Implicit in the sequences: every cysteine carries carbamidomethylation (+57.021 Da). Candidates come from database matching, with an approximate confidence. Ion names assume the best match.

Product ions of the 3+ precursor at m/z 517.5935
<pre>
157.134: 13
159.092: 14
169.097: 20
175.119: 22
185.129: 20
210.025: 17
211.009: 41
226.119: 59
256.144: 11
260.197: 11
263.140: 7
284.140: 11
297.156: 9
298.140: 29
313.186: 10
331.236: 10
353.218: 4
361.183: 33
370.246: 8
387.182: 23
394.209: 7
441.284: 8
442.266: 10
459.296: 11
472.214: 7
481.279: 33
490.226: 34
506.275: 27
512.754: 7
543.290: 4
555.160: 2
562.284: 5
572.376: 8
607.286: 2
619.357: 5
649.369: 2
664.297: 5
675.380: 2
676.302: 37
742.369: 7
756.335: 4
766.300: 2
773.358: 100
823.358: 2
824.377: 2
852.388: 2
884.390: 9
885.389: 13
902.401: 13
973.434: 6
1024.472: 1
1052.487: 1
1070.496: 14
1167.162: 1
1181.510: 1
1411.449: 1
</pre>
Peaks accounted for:
157.134: a2
159.092: imm W
169.097: internal AP
175.119: y1
185.129: b2
226.119: internal PQ
256.144: internal PW-CO
284.140: internal PW
297.156: internal APQ
298.140: internal PAE
353.218: b4
361.183: y3
387.182: y6++
394.209: internal APQP
472.214: y4-H2O
481.279: b5
490.226: y4
649.369: b7
676.302: y5
756.335: y6-NH3
773.358: y6
884.390: y7-H2O
902.401: y7
973.434: y8
1052.487: y9-H2O
1070.496: y9
Proposed sequence: LAAPQPAEPWEGER, probability 99%
Mods: none | Elemental formula: C69H103N19O22 | Monoisotopic mass: 1549.7525 Da | Matched intensity: 70% | Observed mass: 1549.759 Da

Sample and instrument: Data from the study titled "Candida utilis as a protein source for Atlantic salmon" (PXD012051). The sample analysed here came from Salmo salar. Experimental condition: material: blood plasma. Protein cleavage by trypsin. Source instrument: Q Exactive.